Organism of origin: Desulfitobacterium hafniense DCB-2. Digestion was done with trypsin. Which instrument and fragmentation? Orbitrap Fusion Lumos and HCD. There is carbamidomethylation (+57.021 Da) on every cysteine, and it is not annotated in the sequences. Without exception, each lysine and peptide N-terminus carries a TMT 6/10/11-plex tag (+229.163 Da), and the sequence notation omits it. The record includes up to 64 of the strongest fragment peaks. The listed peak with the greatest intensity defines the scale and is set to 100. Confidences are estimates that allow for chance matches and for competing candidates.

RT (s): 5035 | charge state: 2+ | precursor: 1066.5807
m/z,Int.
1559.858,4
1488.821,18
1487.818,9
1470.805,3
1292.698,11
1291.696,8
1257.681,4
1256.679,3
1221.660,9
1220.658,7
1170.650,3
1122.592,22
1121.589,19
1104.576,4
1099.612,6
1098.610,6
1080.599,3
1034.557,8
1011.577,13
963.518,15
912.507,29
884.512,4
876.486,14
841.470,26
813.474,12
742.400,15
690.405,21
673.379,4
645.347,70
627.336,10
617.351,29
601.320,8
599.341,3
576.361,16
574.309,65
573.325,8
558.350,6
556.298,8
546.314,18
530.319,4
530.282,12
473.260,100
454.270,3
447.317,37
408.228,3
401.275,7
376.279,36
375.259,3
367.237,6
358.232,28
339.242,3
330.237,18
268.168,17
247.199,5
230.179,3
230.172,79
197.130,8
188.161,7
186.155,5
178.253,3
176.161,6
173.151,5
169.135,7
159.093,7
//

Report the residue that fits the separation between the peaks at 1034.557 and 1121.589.
The gap is 87.032, which matches serine (S), residue mass 87.032.

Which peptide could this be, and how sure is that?
QDTAPVAVSASWNEAK
Confidence in the match: high, 99%

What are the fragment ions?
- y1, 376.279
- y2, 447.317
- y3, 576.361
- y4, 690.405
- y5, 876.486
- y6, 963.518
- y7, 1034.557
- y8, 1121.589
- y9, 1220.658
- y10, 1291.696
- y12, 1487.818
- b1, 358.232
- b2, 473.260
- b3, 574.309
- b4, 645.347
- b5, 742.400
- b6, 841.470
- b7, 912.507
- b8, 1011.577
- b9, 1098.610
- b11, 1256.679
- y3-H2O, 558.350
- y4-NH3, 673.379
- y12-NH3, 1470.805
- b3-H2O, 556.298
- b4-H2O, 627.336
- b9-H2O, 1080.599
- a1, 330.237
- a3, 546.314
- a4, 617.351
- a6, 813.474
- a7, 884.512
- int(PV-CO), 169.135
- int(PV), 197.130
- int(APV), 268.168
- int(PVAV), 367.237
- int(PVAVS), 454.270
- W immonium, 159.093
- cleaved tag, 230.172
- b9 13C, 1099.612
- y8 13C, 1122.592
- y9 13C, 1221.660
- b11 13C, 1257.681
- y10 13C, 1292.698

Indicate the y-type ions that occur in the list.
y1, y2, y3, y4, y5, y6, y7, y8, y9, y10 and y12.